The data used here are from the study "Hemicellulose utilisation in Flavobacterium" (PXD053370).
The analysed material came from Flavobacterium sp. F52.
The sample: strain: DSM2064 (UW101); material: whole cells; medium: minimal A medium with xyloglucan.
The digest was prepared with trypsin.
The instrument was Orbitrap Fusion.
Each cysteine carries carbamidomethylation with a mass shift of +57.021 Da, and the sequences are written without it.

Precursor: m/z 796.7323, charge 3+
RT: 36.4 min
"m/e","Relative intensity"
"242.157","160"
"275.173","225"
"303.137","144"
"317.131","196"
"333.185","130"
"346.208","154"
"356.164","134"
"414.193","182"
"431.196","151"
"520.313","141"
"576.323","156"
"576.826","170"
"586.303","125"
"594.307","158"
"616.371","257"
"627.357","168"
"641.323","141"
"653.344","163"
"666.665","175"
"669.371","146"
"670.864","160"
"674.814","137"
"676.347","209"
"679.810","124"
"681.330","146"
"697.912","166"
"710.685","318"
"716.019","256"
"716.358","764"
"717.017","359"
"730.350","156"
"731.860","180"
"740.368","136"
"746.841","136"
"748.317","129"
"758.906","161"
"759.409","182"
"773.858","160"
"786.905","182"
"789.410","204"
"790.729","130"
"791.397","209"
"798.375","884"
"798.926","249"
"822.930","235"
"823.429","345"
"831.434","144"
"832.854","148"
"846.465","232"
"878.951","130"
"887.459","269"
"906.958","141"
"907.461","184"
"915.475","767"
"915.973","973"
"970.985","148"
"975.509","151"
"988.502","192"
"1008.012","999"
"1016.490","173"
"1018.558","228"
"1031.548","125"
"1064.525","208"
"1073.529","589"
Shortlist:
  EIMGQGQQTYTHLELLAEAQK (probable)
Modifications: none
Molecular formula: C103H166N28O35S
Theoretical neutral mass: 2387.1791 Da
Share of listed intensity explained: 41%
Bonds covered: 9 of 20
Precursor neutral mass: 2387.175 Da
Ions assigned:
  275.173 y2
  346.208 y3
  356.164 b3-H2O
  431.196 b4
  576.323 y10 2+
  576.826 y10 2+ isotope
  716.019 y19 3+
  758.906 y13 2+
  759.409 y13 2+ isotope
  790.729 precursor-H2O 3+
  822.930 y14 2+
  823.429 y14 2+ isotope
  906.958 y16-NH3 2+
  907.461 y16-NH3 2+ isotope
  915.475 y16 2+
  915.973 y16 2+ isotope
  970.985 y17-NH3 2+
  1008.012 y18 2+
  1064.525 y19-H2O 2+
  1073.529 y19 2+